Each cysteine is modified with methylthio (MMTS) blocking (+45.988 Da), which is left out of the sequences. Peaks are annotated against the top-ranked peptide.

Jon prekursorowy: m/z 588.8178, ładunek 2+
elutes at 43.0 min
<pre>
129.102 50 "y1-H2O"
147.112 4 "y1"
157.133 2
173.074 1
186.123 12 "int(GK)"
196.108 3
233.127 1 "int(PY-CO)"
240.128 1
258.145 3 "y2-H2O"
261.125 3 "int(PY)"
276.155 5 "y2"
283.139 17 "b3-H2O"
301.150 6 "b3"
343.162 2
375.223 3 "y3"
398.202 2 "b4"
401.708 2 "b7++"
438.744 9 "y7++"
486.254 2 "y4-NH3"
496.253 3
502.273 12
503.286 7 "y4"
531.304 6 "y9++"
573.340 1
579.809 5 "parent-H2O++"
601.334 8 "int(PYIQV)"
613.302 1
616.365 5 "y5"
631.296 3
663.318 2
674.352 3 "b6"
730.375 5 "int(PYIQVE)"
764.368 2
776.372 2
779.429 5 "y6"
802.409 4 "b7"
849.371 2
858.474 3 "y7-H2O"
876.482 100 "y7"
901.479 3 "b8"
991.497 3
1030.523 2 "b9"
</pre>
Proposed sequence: DGKPYIQVEK
Match confidence: 0.99
Modifications: none
Theoretical neutral mass: 1175.6186 Da
Neutral mass: 1175.621 Da

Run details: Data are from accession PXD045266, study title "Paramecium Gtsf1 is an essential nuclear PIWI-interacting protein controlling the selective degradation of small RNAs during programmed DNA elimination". Organism(s): Paramecium triaurelia. Sample conditions: strain: 51; material: whole cells; time: about 1.5 h before onset of autogamy; extract: anti-FLAG immunoprecipitation. Proteolysis was carried out with trypsin. The spectra were recorded on LTQ Orbitrap Elite.